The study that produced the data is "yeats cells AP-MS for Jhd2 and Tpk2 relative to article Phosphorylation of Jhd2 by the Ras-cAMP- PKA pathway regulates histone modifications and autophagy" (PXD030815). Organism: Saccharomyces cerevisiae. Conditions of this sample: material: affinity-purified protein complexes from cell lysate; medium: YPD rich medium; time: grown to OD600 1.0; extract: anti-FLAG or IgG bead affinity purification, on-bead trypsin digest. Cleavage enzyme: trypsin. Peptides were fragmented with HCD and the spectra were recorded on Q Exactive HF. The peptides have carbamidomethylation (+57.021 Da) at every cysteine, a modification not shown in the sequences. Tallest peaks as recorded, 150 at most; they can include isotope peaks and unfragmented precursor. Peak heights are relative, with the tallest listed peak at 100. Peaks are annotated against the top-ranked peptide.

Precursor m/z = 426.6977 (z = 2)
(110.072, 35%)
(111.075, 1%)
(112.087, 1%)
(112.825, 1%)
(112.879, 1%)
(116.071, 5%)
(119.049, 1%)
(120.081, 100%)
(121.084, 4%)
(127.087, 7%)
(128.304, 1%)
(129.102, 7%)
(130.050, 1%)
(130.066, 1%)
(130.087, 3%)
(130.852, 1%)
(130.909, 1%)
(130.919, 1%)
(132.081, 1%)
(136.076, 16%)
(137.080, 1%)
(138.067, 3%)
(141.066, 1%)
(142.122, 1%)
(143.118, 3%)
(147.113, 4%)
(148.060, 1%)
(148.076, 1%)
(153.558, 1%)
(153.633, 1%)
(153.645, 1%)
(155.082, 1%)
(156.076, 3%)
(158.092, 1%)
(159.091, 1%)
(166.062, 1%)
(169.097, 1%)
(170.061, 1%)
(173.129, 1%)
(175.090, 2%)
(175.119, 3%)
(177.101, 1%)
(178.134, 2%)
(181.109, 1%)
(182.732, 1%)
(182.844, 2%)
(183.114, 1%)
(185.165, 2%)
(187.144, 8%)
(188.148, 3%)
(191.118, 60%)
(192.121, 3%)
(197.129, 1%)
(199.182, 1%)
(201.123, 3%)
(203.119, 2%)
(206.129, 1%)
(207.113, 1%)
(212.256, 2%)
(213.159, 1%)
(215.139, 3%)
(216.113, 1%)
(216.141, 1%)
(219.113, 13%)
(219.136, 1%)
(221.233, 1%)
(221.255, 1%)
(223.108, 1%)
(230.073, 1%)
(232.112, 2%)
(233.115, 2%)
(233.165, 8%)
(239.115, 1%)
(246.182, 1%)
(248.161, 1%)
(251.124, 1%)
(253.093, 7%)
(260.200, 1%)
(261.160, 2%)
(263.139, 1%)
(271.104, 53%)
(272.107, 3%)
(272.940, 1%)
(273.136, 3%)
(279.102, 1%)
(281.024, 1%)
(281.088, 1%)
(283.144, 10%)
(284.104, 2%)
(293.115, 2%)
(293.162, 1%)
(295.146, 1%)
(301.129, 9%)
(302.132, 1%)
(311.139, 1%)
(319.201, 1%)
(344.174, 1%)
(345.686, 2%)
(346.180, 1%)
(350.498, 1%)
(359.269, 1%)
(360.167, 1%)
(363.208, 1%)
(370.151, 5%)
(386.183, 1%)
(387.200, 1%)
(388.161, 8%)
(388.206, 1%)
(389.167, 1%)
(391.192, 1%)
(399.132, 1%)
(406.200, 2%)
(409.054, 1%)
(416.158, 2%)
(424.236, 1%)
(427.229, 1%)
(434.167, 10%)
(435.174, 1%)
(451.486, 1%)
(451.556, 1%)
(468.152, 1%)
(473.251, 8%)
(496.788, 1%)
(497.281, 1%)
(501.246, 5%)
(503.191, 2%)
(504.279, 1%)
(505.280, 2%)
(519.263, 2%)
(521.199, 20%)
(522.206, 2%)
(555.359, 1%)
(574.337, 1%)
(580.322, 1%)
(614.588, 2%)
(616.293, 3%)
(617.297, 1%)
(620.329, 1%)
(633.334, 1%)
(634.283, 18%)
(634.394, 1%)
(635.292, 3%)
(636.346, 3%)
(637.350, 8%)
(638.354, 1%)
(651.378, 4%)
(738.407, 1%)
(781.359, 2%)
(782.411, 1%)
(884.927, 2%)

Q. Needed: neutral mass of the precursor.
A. It comes to 851.381 Da, via (m/z − 1.00728) × 2.

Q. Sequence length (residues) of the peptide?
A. The peptide has 7 residues.

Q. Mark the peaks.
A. 271.104 -> y2 +HD | 434.167 -> y3 +Y | 521.199 -> y4 +S | 634.283 -> y5 +I | 781.359 -> y6 +F | 219.113 -> b2 +AF | 253.093 -> y2-H2O | 416.158 -> y3-H2O | 503.191 -> y4-H2O | 191.118 -> a2 | 173.129 -> int(IS-CO) | 183.114 -> int(IS-H2O) | 201.123 -> int(IS) | 233.165 -> int(FI-CO) | 261.160 -> int(FI) | 273.136 -> int(YH-CO) | 301.129 -> int(YH) | 370.151 -> int(SYH-H2O) | 388.161 -> int(SYH) | 501.246 -> int(ISYH) | 110.072 -> imm H | 120.081 -> imm F | 136.076 -> imm Y | 111.075 -> imm H isotope | 121.084 -> imm F isotope | 137.080 -> imm Y isotope | 192.121 -> a2 isotope | 272.107 -> y2 isotope | 302.132 -> int(YH) isotope | 389.167 -> int(SYH) isotope | 435.174 -> y3 isotope | 522.206 -> y4 isotope | 635.292 -> y5 isotope

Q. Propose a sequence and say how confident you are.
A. AFISYHD, near certain

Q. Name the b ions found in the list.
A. b2.

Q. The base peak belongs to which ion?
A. What appears at m/z 120.081 is imm F, namely the immonium ion of phenylalanine.